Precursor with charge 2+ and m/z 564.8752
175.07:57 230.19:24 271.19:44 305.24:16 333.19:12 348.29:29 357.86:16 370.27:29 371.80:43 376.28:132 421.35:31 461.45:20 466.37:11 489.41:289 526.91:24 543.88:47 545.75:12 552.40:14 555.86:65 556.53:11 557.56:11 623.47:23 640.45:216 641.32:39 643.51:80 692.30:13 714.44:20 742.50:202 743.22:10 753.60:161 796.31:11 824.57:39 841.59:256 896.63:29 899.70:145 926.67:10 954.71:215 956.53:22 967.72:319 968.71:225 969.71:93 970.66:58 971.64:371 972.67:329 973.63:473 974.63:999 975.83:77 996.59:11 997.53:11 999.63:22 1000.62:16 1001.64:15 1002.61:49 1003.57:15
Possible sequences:
#1 [+304.2071]-ALPGVVLR: 0.99
Mods: a TMTpro tag on the N-terminus; Share of listed intensity explained: 34%; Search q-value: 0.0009; Observed mass: 1127.736 Da
Fragment matches:
m/z 175.07: y1
m/z 271.19: y2-NH3
m/z 348.29: a1
m/z 370.27: y3-NH3
m/z 376.28: b1
m/z 461.45: a2
m/z 489.41: b2
m/z 555.86: parent-H2O^2+
m/z 623.47: y6-NH3
m/z 640.45: y6
m/z 641.32: y6 isotope
m/z 643.51: b4
m/z 742.50: b5
m/z 753.60: y7
m/z 824.57: b6-NH3
m/z 841.59: b6
m/z 954.71: b7

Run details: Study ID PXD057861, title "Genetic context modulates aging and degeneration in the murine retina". organism=Mus musculus. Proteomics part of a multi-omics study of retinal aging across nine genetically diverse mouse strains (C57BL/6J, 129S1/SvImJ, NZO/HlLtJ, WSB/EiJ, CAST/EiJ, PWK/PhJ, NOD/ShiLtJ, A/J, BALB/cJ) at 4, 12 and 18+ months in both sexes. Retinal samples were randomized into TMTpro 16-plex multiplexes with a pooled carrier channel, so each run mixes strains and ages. Proteins were proteolysed with trypsin. Instrument and fragmentation method: Orbitrap Eclipse, CID. Expect fragment mass errors of up to 0.5 m/z.